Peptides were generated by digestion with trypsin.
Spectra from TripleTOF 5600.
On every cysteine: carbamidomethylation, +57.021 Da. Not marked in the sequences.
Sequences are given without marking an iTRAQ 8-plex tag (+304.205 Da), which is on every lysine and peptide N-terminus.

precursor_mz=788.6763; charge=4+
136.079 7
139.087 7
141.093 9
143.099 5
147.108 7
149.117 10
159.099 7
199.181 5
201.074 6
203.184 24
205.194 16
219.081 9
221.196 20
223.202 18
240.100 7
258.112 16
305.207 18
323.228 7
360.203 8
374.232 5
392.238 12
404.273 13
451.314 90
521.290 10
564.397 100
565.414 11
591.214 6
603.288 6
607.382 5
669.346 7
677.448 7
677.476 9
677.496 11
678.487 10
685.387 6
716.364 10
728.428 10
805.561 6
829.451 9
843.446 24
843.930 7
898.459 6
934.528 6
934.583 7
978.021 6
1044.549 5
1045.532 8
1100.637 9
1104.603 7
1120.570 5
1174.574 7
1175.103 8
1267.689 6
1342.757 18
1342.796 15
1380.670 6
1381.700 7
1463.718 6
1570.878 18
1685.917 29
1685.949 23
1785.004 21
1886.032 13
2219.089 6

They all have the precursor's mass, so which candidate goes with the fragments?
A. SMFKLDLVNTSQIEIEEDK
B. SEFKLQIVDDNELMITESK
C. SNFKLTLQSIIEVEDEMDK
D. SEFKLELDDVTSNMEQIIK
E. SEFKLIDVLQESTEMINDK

Result: D, SEFKLELDDVTSNMEQIIK. Compare the matched b and y ions: 2 for A, 5 for B, 2 for C, 15 for D and 5 for E.

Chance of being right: 90%
Identified fragments: 392.238 [b1], 451.314 [y1], 521.290 [b2], 564.397 [y2], 607.382 [b5++], 677.496 [y3], 728.428 [b7++], 805.561 [y4], 934.528 [b11-H2O++], 934.583 [y5], 978.021 [b12-H2O++], 1100.637 [b4], 1342.796 [b6], 1570.878 [b8], 1685.917 [b9], 1785.004 [b10], 1886.032 [b11]